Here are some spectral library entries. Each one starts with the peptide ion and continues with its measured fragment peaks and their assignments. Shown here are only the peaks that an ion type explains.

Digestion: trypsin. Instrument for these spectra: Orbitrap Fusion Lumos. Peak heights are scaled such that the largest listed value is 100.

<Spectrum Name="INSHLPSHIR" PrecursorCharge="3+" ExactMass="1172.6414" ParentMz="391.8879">
<masses>110.071 175.119 197.103 207.088 211.107 213.136 223.155 225.098 228.133 251.150 288.202 320.171 321.130 338.181 339.141 408.239 424.230 425.264 430.249 430.749 434.215 452.221 495.269 512.294 591.335 592.321 609.346 704.420 705.406 722.431 859.489 946.524 1043.541 1060.562</masses>
<heights>21 9 4 2 1 2 8 18 2 9 5 3 7 6 14 3 3 5 1 1 1 5 1 9 4 9 100 1 2 24 3 1 2 1</heights>
<label>"H immonium" "y1" "internal SH-CO" "internal SH-H2O" "b2-NH3" "y3++" "internal HL-CO" "internal SH" "b2" "internal HL" "y2" "internal SHL-H2O" "internal NSH-H2O" "internal SHL" "internal NSH" "y3-NH3" "a4" "y3" "y7++" "y7++ isotope" "b4-H2O" "b4" "y4-NH3" "y4" "y5-H2O" "y5-NH3" "y5" "y6-H2O" "y6-NH3" "y6" "y7" "y8" "y9-NH3" "y9"</label>
</Spectrum>
Estimated confidence: very strong

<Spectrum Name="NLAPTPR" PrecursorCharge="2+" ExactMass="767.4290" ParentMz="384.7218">
<masses>112.087 141.102 157.133 158.092 169.097 171.113 175.119 181.096 185.129 199.107 200.139 211.107 228.134 235.639 255.144 272.171 281.161 282.144 299.170 356.193 373.218 452.259 470.271 523.298 524.281 541.308 654.393</masses>
<heights>3 9 5 5 3 5 48 3 2 5 95 18 38 15 37 23 4 9 13 2 8 28 100 2 6 93 5</heights>
<label>"R-NH3 immonium" "internal AP-CO" "internal LA-CO" "y1-NH3" "internal AP" "internal PT-CO" "y1" "internal PT-H2O" "internal LA" "internal PT" "a2" "b2-NH3" "b2" "y4++" "y2-NH3" "y2" "b3-H2O" "b3-NH3" "b3" "y3-NH3" "y3" "y4-H2O" "y4" "y5-H2O" "y5-NH3" "y5" "y6"</label>
</Spectrum>
Estimated confidence: very strong

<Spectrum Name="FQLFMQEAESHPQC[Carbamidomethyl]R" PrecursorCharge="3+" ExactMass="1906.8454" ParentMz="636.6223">
<masses>102.055 120.081 233.164 258.108 259.106 261.159 276.134 389.217 560.260 697.315 766.348 784.355 913.400 984.429 1113.472 1224.507 1241.537 1372.568 1519.639 1632.724</masses>
<heights>10 100 6 6 14 6 34 7 48 9 7 93 24 23 21 19 4 24 18 14</heights>
<label>"E immonium" "F immonium" "internal LF-CO" "internal QE" "b2-NH3" "internal LF" "b2" "b3" "y4" "y5" "y6-H2O" "y6" "y7" "y8" "y9" "y10-NH3" "y10" "y11" "y12" "y13"</label>
</Spectrum>
Estimated confidence: very strong

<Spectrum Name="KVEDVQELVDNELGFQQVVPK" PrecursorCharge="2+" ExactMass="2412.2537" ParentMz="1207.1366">
<masses>101.071 120.080 129.102 147.112 205.098 226.155 228.133 244.165 245.078 257.124 276.134 333.154 343.234 344.145 356.191 357.216 404.193 446.241 454.233 458.183 472.241 543.313 571.304 699.364 828.407 924.470 941.488 1040.558 1155.596 1373.699 1398.667 1472.775 1511.772 1585.853</masses>
<heights>8 13 34 18 7 17 7 100 5 14 9 8 16 7 6 9 7 7 10 8 12 9 16 8 29 6 37 38 21 16 28 15 7 7</heights>
<label>"Q immonium" "F immonium" "y1-H2O" "y1" "internal GF" "y2-H2O" "internal VQ" "y2" "internal ED" "internal QQ" "internal FQ" "internal GFQ" "y3" "internal VED" "internal QQV" "b3" "internal FQQ" "internal LGFQ" "b4-H2O" "internal VDNE" "b4" "a5" "b5" "b6" "b7" "b8-NH3" "b8" "b9" "b10" "y12" "b12" "y13" "b13" "y14"</label>
</Spectrum>
Estimated confidence: very strong